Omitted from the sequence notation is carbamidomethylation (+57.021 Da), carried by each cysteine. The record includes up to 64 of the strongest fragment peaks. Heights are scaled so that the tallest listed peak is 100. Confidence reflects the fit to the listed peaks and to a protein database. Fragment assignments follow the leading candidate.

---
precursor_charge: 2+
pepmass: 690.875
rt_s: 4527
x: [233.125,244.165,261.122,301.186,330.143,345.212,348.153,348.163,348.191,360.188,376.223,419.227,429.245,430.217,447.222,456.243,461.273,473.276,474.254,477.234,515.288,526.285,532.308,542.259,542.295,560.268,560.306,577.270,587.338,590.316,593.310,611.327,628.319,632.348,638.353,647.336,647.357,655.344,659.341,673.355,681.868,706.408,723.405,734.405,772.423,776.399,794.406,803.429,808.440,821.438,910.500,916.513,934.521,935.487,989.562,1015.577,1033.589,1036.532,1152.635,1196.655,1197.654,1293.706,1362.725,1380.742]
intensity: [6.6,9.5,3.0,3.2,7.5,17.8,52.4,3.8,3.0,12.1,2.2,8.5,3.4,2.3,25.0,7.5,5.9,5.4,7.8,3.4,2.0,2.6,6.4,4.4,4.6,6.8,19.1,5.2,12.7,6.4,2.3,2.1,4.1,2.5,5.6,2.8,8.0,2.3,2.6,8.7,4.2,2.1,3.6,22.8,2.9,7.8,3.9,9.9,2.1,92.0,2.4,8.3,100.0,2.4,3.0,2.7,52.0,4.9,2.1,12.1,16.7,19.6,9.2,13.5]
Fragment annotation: y2 +PK at 244.165; y3 +T at 345.212; y4 +E at 474.254; y5 +I at 587.338; y6 +F at 734.405; y7 +S at 821.438; y8 +L at 934.521; y9 +V at 1033.589; y10 +Y at 1196.655; y11 +P at 1293.706; y11++ at 647.357; b3 +SPY at 348.153; b4 +V at 447.222; b5 +L at 560.306; b6 +S at 647.336; b7 +F at 794.406; b9 +IE at 1036.532; y4-H2O at 456.243; y7-H2O at 803.429; y8-H2O at 916.513; y9-H2O at 1015.577; y10-NH3++ at 590.316; y11-H2O++ at 638.353; b3-H2O at 330.143; b5-H2O at 542.295; b7-H2O at 776.399; a4 at 419.227; a5 at 532.308; precursor-H2O++ at 681.868; precursor at 1380.742; internal PY at 261.122; internal LSF at 348.191; internal PYV at 360.188; internal YVL at 376.223; internal LSFI at 461.273; internal PYVL at 473.276; internal SFIE at 477.234; y10 isotope at 1197.654
Likeliest peptide: SPYVLSFIETPK
Certainty: near certain
Also possible: none in contention
Modified residues: none
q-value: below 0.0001
Precursor neutral mass: 1379.735 Da

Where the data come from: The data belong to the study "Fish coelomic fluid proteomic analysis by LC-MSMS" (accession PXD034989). Protease for the digest: trypsin. Instrument used: timsTOF Pro.